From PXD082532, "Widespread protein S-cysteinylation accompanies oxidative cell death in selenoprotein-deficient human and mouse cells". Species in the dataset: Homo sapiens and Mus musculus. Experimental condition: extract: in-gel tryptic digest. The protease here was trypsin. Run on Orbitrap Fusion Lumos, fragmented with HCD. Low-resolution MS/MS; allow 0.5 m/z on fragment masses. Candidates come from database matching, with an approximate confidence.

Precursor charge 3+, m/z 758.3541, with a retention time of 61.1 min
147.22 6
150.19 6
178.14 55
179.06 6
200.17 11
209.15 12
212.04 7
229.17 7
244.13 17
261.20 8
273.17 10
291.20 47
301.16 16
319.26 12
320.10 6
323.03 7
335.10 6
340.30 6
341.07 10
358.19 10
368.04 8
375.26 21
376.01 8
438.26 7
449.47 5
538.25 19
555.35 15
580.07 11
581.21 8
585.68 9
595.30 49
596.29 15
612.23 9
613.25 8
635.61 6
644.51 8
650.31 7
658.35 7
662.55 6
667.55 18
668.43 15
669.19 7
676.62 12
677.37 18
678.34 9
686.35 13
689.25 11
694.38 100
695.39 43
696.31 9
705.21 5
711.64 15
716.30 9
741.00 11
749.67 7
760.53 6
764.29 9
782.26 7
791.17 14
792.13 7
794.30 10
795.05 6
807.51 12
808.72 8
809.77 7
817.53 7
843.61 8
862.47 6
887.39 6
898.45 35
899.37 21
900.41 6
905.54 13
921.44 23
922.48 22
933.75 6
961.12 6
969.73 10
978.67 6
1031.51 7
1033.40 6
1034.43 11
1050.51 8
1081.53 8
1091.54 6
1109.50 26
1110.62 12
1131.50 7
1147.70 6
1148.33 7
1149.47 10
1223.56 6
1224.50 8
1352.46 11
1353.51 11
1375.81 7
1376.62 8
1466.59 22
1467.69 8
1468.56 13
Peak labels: {"147.22": "y1", "178.14": "a1", "244.13": "y2-NH3", "261.20": "y2", "291.20": "a2", "301.16": "b2-H2O", "319.26": "b2", "358.19": "y3-NH3", "375.26": "y3", "538.25": "y4", "555.35": "b9++", "595.30": "y5", "596.29": "y5 isotope", "612.23": "b10++", "658.35": "a5", "686.35": "b5", "694.38": "y6", "695.39": "y6 isotope", "794.30": "y14++", "807.51": "y7", "898.45": "b7", "899.37": "b7 isotope", "921.44": "y8", "1034.43": "y18++", "1050.51": "y9", "1091.54": "b9-H2O", "1109.50": "b9", "1110.62": "b9 isotope", "1223.56": "b10", "1352.46": "b11", "1353.51": "b11 isotope", "1375.81": "y12", "1466.59": "b12", "1467.69": "b12 isotope"}
Best candidate: [Acetyl]-YLTEHPDPNNENIVGYNNK
Match confidence: 75%
Observed mass: 2272.040 Da